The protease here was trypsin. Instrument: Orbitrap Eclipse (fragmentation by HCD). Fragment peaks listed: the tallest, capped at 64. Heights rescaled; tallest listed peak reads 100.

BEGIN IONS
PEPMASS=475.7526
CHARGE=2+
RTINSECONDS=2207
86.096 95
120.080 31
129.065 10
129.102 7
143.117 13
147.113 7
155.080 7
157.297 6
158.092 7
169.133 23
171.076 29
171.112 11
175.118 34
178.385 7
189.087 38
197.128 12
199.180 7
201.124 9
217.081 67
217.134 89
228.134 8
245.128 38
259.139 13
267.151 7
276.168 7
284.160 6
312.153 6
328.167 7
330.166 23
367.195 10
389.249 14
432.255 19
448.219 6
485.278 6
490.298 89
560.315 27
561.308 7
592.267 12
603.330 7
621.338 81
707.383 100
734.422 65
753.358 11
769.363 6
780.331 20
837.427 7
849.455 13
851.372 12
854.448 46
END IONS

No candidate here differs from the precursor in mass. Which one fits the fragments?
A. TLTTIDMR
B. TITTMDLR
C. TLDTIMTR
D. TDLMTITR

Choice D (TDLMTITR). Matched b and y ions stand at 2 for A, 2 for B, 5 for C and 9 for D.

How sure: 0.99
Fragment assignments: 86.10 imm. L/I; 158.09 y1-17; 175.12 y1; 189.09 a2; 217.08 b2; 259.14 y2-17; 276.17 y2; 312.15 b3-18; 330.17 b3; 389.25 y3; 490.30 y4; 603.33 y5-18; 621.34 y5; 734.42 y6; 849.46 y7